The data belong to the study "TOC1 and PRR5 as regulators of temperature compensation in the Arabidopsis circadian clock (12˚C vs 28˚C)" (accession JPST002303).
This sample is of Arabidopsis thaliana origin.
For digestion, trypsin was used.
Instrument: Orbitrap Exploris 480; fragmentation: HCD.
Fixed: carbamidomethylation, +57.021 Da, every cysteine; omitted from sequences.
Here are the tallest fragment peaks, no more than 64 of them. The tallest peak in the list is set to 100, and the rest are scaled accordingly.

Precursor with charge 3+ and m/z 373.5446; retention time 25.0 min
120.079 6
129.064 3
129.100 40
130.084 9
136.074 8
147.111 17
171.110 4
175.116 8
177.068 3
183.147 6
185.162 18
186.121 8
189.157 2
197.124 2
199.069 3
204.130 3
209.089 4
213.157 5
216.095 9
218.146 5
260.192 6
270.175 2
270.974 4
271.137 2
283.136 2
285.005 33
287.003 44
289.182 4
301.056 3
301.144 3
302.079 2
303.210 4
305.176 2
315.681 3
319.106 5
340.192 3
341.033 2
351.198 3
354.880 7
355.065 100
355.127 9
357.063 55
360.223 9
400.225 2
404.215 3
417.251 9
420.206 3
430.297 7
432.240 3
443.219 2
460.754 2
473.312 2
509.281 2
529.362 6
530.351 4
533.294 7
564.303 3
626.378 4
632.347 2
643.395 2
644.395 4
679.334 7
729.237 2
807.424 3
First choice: TPLKDGFAAAK (confidence 0.90)
Error: -1.1 ppm
Bonds covered: 9 of 10
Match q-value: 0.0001
Observed mass: 1117.612 Da
Order not fixed by the main ion series: G6-F7
Ion assignments:
120.079 6 [imm(F)]
129.064 3 [?]
129.100 40 [y1-H2O]
130.084 9 [y1-NH3]
136.074 8 [?]
147.111 17 [y1]
171.110 4 [a2]
175.116 8 [?]
177.068 3 [?]
183.147 6 [?]
185.162 18 [?]
186.121 8 [?]
189.157 2 [?]
197.124 2 [?]
199.069 3 [?]
204.130 3 [?]
209.089 4 [?]
213.157 5 [?]
216.095 9 [?]
218.146 5 [y2]
260.192 6 [?]
270.175 2 [?]
270.974 4 [?]
271.137 2 [?]
283.136 2 [?]
285.005 33 [?]
287.003 44 [?]
289.182 4 [y3]
301.056 3 [?]
301.144 3 [?]
302.079 2 [?]
303.210 4 [?]
305.176 2 [?]
315.681 3 [?]
319.106 5 [?]
340.192 3 [?]
341.033 2 [?]
351.198 3 [?]
354.880 7 [?]
355.065 100 [?]
355.127 9 [?]
357.063 55 [?]
360.223 9 [y4]
400.225 2 [?]
404.215 3 [y8^2]
417.251 9 [?]
420.206 3 [?]
430.297 7 [?]
432.240 3 [?]
443.219 2 [?]
460.754 2 [y9^2]
473.312 2 [?]
509.281 2 [y10^2]
529.362 6 [?]
530.351 4 [?]
533.294 7 [?]
564.303 3 [y6]
626.378 4 [?]
632.347 2 [?]
643.395 2 [?]
644.395 4 [?]
679.334 7 [y7]
729.237 2 [?]
807.424 3 [y8]